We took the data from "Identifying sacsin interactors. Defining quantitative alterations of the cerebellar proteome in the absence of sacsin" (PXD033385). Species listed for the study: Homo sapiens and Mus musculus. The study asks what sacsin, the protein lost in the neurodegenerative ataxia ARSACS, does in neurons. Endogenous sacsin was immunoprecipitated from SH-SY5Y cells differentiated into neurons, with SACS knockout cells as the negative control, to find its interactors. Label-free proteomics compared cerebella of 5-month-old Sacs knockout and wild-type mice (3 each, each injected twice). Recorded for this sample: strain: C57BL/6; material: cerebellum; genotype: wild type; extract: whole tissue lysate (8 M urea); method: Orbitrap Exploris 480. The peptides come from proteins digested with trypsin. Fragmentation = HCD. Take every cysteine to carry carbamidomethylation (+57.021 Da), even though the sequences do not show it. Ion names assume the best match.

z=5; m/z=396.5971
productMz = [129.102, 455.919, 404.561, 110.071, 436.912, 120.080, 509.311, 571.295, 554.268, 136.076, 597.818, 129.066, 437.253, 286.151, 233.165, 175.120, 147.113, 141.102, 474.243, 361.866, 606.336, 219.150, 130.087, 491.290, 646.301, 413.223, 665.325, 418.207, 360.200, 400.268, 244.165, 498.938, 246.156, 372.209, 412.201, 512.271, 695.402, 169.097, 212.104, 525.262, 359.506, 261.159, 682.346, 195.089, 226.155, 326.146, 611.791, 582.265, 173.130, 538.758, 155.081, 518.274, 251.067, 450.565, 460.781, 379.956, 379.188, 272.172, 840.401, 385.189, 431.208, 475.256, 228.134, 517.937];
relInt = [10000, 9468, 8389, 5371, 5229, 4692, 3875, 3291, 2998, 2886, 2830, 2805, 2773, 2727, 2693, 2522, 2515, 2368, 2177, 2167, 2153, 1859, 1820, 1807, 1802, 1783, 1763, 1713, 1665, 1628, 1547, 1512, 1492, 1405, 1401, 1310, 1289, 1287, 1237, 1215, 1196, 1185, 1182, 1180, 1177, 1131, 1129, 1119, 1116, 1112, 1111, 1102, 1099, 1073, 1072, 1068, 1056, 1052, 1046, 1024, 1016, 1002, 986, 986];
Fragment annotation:
175.120,y1 +R
246.156,y2 +A
360.200,y3 +N
474.243,y4 +N
571.295,y5 +P
286.151,y5^2
129.066,b2 +GA
611.791,b12^2
554.268,y5-NH3
646.301,b13-H2O^2
326.146,int. PNN
518.274,int. PPHSV
110.071,H immonium
Potential peptides:
* GAEGHPGERPPHSVPNNAR - 90%
Mods: none
Molecular formula: C82H127N31O27
Share of listed intensity explained: 22%
Backbone bonds with an ion: 7 of 18
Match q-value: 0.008
Protein match: N-alpha-acetyltransferase 30 (Naa30, Q8CES0)
Order taken from the database: G1-A2, E3-H12, S13-V14